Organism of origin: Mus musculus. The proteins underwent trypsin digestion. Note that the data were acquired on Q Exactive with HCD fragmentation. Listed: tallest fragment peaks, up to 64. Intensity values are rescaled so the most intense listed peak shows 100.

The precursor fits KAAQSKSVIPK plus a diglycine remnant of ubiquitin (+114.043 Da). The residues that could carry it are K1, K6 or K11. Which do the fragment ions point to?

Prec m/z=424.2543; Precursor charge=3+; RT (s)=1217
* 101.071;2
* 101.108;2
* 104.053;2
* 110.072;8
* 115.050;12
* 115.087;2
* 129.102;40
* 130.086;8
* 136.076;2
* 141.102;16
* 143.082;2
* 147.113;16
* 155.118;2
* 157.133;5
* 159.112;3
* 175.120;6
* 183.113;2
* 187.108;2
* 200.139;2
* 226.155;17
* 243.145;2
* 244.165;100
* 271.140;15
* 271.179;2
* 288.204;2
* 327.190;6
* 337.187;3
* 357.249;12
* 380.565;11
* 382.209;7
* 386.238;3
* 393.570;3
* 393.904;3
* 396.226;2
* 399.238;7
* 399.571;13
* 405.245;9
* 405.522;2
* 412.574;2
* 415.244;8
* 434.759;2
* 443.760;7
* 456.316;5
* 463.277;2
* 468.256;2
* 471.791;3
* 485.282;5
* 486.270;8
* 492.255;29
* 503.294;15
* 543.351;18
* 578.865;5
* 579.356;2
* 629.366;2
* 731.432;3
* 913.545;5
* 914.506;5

The fragment evidence, b3 at 271.179, b4 at 399.238 and b5 at 486.270, agrees with K6 but not with K1. Compatible with y1 at 147.113, y2 at 244.165 and y5 at 543.351: K6. Not compatible: K11. It sits on K6: KAAQSK[GG]SVIPK.

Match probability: 99%
Annotation:
  101.07 immonium Q
  101.11 a1
  115.09 int AA-CO
  129.10 y1-H2O
  130.09 y1-NH3
  143.08 int AA
  147.11 y1
  159.11 int SV-CO
  183.11 b2-NH3
  187.11 int SV
  200.14 b2
  226.16 y2-H2O
  244.17 y2
  271.14 int AAQ
  271.18 b3
  357.25 y3
  382.21 b4-NH3
  399.24 b4
  456.32 y4
  468.26 b5-H2O
  486.27 b5
  543.35 y5
  914.51 b8